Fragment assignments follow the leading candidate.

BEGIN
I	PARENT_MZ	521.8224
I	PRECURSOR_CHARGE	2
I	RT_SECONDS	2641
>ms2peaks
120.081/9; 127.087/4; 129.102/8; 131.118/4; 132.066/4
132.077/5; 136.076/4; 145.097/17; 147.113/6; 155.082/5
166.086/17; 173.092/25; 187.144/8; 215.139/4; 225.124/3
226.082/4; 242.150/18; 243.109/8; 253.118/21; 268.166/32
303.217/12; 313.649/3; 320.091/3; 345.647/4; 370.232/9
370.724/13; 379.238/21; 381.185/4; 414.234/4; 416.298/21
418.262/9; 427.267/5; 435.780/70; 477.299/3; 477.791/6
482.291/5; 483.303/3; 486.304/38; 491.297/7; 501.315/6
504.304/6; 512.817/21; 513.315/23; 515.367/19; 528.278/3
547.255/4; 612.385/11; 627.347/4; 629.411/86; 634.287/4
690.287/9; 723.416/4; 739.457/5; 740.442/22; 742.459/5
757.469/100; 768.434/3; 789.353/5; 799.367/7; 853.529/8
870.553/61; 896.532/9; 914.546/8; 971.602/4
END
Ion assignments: y1 = 147.113; y2 = 303.217; y3 = 416.298; y4 = 515.367; y5 = 629.411; y6 = 757.469; y6^2 = 379.238; y7 = 870.553; y7^2 = 435.780; y8 = 971.602; y8^2 = 486.304; b2 = 173.092; b4 = 414.234; b5 = 528.278; b6 = 627.347; b8 = 896.532; y1-H2O = 129.102; y5-NH3 = 612.385; y6-NH3^2 = 370.724; y7-NH3 = 853.529; y7-NH3^2 = 427.267; y8-H2O^2 = 477.299; y8-NH3^2 = 477.791; b2-H2O = 155.082; b3-H2O = 268.166; a2 = 145.097; precursor-H2O^2 = 512.817; precursor-NH3^2 = 513.315; TL-CO internal = 187.144; TL internal = 215.139; LQ internal = 242.150; QN internal = 243.109; NVLR internal = 483.303
ID: ATLQNVLRK (firm)
Elemental formula: C45H83N15O13 | Theoretical neutral mass: 1041.6295 Da | Precursor error: +0.7 ppm | Explained intensity: 77% | Protein: Importin subunit beta-1 (KPNB1, Q14974) | Residues: 586-594 | Neutral mass: 1041.630 Da | Stretches of unproven order: none

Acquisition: Organism: Homo sapiens. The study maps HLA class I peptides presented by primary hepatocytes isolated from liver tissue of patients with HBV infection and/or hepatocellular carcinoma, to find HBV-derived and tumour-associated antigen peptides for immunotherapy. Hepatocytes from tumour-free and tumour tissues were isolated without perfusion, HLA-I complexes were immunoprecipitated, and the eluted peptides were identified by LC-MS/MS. Sample preparation did not include digestion with a protease. Fragmentation by HCD; spectra measured on Orbitrap Fusion Lumos.